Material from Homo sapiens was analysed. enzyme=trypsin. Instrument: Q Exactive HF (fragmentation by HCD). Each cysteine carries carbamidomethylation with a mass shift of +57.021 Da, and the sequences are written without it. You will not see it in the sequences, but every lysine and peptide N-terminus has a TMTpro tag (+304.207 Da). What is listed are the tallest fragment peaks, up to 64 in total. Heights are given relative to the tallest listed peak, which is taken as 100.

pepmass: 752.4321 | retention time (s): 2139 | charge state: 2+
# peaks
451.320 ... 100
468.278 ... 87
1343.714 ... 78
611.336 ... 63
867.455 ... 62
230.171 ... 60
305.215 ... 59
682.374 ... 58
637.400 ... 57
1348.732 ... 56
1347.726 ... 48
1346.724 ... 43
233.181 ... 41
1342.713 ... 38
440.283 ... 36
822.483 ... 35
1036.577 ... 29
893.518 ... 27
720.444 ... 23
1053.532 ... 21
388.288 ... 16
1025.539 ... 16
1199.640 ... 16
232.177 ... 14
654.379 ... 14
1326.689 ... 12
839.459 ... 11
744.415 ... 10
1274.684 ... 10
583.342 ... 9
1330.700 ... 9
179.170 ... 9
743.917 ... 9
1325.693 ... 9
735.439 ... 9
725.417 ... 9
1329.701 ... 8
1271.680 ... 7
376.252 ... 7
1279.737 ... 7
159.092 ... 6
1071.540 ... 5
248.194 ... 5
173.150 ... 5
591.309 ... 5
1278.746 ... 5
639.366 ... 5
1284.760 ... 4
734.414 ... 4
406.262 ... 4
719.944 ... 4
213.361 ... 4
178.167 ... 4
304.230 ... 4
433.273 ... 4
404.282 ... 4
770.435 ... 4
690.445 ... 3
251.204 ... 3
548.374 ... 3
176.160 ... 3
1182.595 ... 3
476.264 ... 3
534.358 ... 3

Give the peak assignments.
{"y1": 451.320, "b1": 468.278, "b2": 611.336, "b5": 867.455, "intact tag": 305.215, "b3": 682.374, "y2": 637.400, "a1": 440.283, "y4": 822.483, "y6": 1036.577, "y5": 893.518, "b6": 1053.532, "a6": 1025.539, "a3": 654.379, "a5": 839.459, "p-NH3++ 13C": 744.415, "a2": 583.342, "p-NH3++": 743.917, "immonium W": 159.092, "y3-NH3": 734.414}

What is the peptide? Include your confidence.
YE(me)AANWK
How sure: probable